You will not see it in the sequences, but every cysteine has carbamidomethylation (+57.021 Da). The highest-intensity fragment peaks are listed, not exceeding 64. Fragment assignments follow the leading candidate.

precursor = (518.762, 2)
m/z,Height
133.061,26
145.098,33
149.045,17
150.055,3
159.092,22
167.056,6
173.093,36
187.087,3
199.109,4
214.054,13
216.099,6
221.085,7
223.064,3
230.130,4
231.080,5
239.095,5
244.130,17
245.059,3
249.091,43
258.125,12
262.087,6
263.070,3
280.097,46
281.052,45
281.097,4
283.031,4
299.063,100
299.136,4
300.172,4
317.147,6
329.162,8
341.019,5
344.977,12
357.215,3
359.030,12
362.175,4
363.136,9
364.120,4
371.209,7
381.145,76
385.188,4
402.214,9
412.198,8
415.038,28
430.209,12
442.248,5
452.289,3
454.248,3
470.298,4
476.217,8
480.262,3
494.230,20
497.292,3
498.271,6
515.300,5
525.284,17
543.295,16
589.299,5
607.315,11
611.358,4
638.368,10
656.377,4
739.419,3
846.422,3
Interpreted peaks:
133.061	y1
280.097	y2
381.145	y3
494.230	y4
607.315	y5
173.093	b2
244.130	b3
430.209	b4
543.295	b5
656.377	b6
216.099	y2-CH4SO
262.087	y2-H2O
263.070	y2-NH3
317.147	y3-CH4SO
363.136	y3-H2O
364.120	y3-NH3
476.217	y4-H2O
589.299	y5-H2O
846.422	y7-H2O
412.198	b4-H2O
525.284	b5-H2O
638.368	b6-H2O
739.419	b7-H2O
145.098	a2
402.214	a4
515.300	a5
230.130	internal AW-CO
231.080	internal TM[Oxidation]-H2O
249.091	internal TM[Oxidation]
258.125	internal AW
300.172	internal WL
329.162	internal AAW
362.175	internal LTM[Oxidation]
371.209	internal AWL
442.248	internal AAWL
159.092	imm. W
Interpretation: TAAWLLTM[Oxidation]N, 99%
PTMs: oxidation on M8
Chemical formula: C46H73N11O14S
Explained intensity: 62%
Backbone bonds with an ion: 7 of 8
Source protein: Disabled homolog 2-interacting protein (DAB2IP, Q5VWQ8)
Organism: Homo sapiens
Observed mass: 1035.509 Da
Residues whose order the peaks leave open: T1-A2

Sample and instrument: Sample organism: Homo sapiens. Which fragmentation method? HCD.